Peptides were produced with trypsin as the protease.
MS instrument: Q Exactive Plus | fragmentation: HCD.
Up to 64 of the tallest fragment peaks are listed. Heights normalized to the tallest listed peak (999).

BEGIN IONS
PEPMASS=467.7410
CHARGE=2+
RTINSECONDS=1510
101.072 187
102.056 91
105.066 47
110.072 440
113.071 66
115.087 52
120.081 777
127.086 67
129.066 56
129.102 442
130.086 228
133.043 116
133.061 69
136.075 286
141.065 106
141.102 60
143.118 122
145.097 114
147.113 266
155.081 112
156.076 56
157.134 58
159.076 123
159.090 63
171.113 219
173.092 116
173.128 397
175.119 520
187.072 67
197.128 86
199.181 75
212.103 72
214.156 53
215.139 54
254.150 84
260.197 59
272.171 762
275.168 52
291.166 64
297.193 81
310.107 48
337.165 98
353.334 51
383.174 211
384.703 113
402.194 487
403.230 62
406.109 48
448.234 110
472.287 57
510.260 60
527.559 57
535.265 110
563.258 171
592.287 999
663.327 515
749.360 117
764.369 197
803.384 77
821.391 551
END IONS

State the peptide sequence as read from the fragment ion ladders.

Converting the precursor at m/z 467.7410 (2+) to neutral mass gives 933.467 Da.

Here is the y series, read from the C-terminus and starting from water plus a proton (19.018):
y1 175.119: +156.101 = R
y3 448.234: +273.115 = a gap (could be C(+57.02) + L/I, or S + W, in either order)
y4 535.265: +87.031 = S
y5 592.287: +57.022 = G
y6 663.327: +71.040 = A
y7 764.369: +101.042 = T
y8 821.391: +57.022 = G
What is left from the last y ion to MH+: 113.08 = L/I

Partial sequence: LGTAGS[273.115 Da]R. L is written for L/I.

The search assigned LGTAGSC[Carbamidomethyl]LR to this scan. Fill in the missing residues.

273.115: C[Carbamidomethyl]L, 273.115 by calculation
Total: 933.470 Da calculated, 933.467 Da from the precursor.

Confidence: 0.99
Ions assigned: immonium C(cam) at 133.043, a2 at 143.118, b2 at 171.113, y1 at 175.119, b3-H2O at 254.150, y8-H2O(2+) at 402.194, y3 at 448.234, y4 at 535.265, y5 at 592.287, y6 at 663.327, y7 at 764.369, y8-H2O at 803.384, y8 at 821.391